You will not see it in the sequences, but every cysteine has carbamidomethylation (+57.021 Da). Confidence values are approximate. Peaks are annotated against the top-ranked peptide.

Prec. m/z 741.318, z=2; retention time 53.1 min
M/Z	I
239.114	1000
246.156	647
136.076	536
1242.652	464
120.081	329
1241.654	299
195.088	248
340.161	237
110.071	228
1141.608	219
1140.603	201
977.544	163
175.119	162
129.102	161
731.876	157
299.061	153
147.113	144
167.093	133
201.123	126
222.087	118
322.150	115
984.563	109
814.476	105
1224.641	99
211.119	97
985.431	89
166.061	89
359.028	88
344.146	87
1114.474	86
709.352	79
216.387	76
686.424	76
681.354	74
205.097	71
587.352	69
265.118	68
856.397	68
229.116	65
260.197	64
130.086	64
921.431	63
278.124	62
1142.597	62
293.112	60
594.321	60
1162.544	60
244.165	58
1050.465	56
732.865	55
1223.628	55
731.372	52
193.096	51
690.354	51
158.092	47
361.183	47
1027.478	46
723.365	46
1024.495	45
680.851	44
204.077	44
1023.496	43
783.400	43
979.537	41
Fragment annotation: 147.113: y1; 260.197: y2; 594.321: y5; 709.352: y6; 985.431: y8; 1114.474: y9; 205.097: b2; 129.102: y1-H2O; 130.086: y1-NH3; 921.431: y8-CH4SO; 120.081: imm(F); 136.076: imm(Y)
Assignment: FGYEEM[Oxidation]DNGYLK (0.99)
Molecular formula: C66H92N14O23S
Theoretical neutral mass: 1480.6180 Da
Neutral mass: 1480.621 Da
Apparently also in the isolation window: THTYYQVLIDAR, 2+, precursor 740.38. Ions: 175.119: y1; 239.114: b2; 246.156: y2; 340.161: b3; 361.183: y3; 587.352: y5; 686.424: y6; 814.476: y7; 977.544: y8; 1140.603: y9; 1241.654: y10

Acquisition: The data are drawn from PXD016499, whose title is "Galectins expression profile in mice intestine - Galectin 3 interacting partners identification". The sample was sourced from Mus musculus. Recorded for this sample: strain: C57BL/6; material: jejunum enterocytes. Proteins were digested with trypsin. For these spectra the fragmentation method was HCD.